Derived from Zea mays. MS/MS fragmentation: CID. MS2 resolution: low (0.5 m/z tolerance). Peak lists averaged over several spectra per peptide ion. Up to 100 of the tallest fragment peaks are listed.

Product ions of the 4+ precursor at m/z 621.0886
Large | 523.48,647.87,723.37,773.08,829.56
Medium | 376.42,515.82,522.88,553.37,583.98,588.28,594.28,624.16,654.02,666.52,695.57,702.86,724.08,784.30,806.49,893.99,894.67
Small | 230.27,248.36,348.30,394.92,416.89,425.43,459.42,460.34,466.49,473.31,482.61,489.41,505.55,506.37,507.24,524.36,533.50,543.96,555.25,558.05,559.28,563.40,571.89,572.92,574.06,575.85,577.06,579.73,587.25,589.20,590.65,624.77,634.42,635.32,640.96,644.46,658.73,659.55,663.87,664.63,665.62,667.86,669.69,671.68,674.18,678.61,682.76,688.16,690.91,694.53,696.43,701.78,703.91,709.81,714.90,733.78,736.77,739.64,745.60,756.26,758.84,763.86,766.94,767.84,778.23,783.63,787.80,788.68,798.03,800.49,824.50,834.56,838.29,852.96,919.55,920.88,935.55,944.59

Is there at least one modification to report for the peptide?
Yes, a TMT 6/10/11-plex tag on the N-terminus, oxidation on M16 and a TMT 6/10/11-plex tag on K17.

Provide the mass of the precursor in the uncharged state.
Subtract 1.00728 from the m/z and multiply the result by 4: 2480.325 Da.

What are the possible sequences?
[TMT6plex]-TNLHHVWDVNVIETAM[Oxidation]K[TMT6plex] [0.99]

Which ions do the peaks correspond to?
376.42 y1 | 515.82 b11 3+ | 523.48 y2 | 524.36 y2 M+1 | 654.02 b15 3+ | 666.52 b9 2+ | 695.57 y4 or b4 | 702.86 b16 3+ | 723.37 b10 2+ | 773.08 b11 2+ | 806.49 y5-H2O | 824.50 y5 | 829.56 b12 2+ | 893.99 y13 2+ or b13 2+

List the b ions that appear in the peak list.
b9, b10, b11, b12, b15 and b16.

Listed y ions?
y1, y2 and y5.